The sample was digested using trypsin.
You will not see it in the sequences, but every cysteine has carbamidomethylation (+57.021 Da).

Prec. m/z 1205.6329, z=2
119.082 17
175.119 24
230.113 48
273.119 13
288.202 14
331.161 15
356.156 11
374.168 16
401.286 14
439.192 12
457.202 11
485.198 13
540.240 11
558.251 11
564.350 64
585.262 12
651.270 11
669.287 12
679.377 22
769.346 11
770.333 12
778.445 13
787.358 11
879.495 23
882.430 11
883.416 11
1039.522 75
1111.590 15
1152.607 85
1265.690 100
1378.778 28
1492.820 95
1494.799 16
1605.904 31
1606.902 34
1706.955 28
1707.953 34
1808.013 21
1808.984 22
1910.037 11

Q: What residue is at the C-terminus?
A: Arginine (R).

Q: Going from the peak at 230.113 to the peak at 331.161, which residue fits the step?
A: The observed gap, 101.048, agrees with the residue mass of threonine (T), 101.048.

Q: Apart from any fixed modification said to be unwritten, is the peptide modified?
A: Modifications to report: none.

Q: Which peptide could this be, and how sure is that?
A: TQTGNTTTINIIICTVDYLLR, 0.99

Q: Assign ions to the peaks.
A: 1265.690 -> y10; 1492.820 -> y12; 1152.607 -> y9; 1039.522 -> y8; 564.350 -> y4; 230.113 -> b2; 1707.953 -> y14 M+1; 1606.902 -> y13 M+1; 1605.904 -> y13; 1706.955 -> y14; 1378.778 -> y11; 175.119 -> y1; 879.495 -> y7; 679.377 -> y5; 1808.013 -> y15; 374.168 -> TGNT internal; 331.161 -> b3; 401.286 -> y3; 288.202 -> y2; 778.445 -> y6; 273.119 -> TGN internal; 485.198 -> b5-NH3; 585.262 -> b6-H2O; 787.358 -> b8-H2O

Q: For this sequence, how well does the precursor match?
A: By calculation the m/z is 1205.6360, which means an error of -2.5 ppm.

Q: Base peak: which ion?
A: The peak at m/z 1265.690 is the ion y10, which here means the last 10 residues (IICTVDYLLR), charge 1+.

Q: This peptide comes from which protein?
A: Ryanodine receptor 1 (Ryr1, E9PZQ0), residues 3908 to 3928.